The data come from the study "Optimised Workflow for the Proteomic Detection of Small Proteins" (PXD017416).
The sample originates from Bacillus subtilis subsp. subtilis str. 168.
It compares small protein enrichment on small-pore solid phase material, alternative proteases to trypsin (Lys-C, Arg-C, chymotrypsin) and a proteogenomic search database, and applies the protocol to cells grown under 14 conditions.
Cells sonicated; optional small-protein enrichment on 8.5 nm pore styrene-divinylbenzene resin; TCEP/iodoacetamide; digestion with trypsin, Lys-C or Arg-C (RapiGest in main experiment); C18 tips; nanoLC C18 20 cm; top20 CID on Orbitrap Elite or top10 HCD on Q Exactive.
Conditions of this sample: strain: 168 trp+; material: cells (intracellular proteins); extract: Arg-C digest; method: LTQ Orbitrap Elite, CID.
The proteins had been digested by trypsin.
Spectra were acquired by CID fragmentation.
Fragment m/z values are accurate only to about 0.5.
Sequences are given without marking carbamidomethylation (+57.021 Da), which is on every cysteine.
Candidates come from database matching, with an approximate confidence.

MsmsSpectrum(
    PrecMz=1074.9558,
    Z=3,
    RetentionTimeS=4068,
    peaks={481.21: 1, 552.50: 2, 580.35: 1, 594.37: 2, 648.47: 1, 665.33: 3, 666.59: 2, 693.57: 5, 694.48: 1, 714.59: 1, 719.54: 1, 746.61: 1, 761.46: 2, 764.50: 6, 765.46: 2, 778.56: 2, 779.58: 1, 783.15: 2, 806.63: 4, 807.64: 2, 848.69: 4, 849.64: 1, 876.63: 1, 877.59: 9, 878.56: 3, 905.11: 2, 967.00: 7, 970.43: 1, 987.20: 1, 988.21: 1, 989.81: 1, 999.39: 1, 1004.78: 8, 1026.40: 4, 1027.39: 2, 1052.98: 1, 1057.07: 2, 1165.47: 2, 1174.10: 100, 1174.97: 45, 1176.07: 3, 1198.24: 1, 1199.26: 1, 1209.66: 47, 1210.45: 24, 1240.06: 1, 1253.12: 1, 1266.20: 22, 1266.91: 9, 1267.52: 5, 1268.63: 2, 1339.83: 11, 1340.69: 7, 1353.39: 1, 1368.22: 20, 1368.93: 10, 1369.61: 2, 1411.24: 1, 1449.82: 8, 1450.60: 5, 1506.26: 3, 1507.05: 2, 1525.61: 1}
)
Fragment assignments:
1026.40 → y18++
1174.10 → y21++
1209.66 → y22++
1266.20 → y23++
1368.22 → y25++
1449.82 → y26++
967.00 → y26+++
1506.26 → y27++
693.57 → b6
806.63 → b7
877.59 → b8
778.56 → a7
694.48 → b6 isotope
807.64 → b7 isotope
878.56 → b8 isotope
Call: LVIYGFLAPVVNELPIEGVKKQLVSVIER
Certainty: fairly high
Modifications: none
Chemical formula: C152H252N36O40
Matched intensity: 55%
Bonds covered: 7 of 28
Protein: Iron-sulfur cluster assembly protein SufD (sufD, O32165)
Residues: 406-434
Taxon: Bacillus subtilis
Observed mass: 3221.846 Da
Residues whose order the peaks leave open: L1-V2, G5-F6, P9-V11, N12-R29